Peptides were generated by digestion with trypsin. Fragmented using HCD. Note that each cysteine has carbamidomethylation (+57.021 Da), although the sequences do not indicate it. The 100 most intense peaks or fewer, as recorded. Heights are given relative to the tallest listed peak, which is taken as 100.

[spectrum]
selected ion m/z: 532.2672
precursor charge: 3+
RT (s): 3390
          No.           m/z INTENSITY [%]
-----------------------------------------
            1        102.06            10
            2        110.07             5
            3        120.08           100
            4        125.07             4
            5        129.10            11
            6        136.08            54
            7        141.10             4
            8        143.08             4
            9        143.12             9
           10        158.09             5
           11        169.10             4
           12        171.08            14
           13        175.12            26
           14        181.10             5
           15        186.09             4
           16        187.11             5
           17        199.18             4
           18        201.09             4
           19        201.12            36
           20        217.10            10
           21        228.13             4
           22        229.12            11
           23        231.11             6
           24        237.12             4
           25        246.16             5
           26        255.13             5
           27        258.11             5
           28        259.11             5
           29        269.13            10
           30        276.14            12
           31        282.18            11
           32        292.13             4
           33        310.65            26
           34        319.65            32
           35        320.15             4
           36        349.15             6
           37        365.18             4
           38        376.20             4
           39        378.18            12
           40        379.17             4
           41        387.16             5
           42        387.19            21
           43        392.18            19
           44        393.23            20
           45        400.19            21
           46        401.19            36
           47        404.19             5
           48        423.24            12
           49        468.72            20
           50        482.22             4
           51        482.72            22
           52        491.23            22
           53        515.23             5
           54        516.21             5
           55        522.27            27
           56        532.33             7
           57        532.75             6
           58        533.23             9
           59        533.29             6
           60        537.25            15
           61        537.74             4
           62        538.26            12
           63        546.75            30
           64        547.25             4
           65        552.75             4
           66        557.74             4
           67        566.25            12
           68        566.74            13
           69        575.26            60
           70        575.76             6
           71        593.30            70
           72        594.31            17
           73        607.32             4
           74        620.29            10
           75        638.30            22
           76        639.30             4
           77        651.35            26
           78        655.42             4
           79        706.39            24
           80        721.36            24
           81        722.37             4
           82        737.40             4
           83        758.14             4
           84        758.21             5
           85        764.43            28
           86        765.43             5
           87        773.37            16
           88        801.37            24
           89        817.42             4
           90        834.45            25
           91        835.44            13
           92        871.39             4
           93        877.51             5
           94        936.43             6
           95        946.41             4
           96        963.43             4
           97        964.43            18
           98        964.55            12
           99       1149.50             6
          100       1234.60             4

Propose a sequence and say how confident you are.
{"QFQELNELAEFAR": "very strong, 99%"}

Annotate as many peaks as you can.
175.12 [y1], 246.16 [y2], 393.23 [y3], 522.27 [y4], 593.30 [y5], 706.39 [y6], 276.14 [b2], 404.19 [b3], 158.09 [y1-NH3], 817.42 [y7-H2O], 259.11 [b2-NH3], 387.16 [b3-NH3], 515.23 [b4-H2O], 516.21 [b4-NH3], 871.39 [b7-H2O], 376.20 [a3], 102.06 [imm. E], 120.08 [imm. F], 594.31 [y5 M+1]
Probable co-eluting peptide: VSILLDFTR/2 at m/z 532.31, with 187.11 [b2], 423.24 [y3], 538.26 [y4], 651.35 [y5], 764.43 [y6], 877.51 [y7], 964.55 [y8]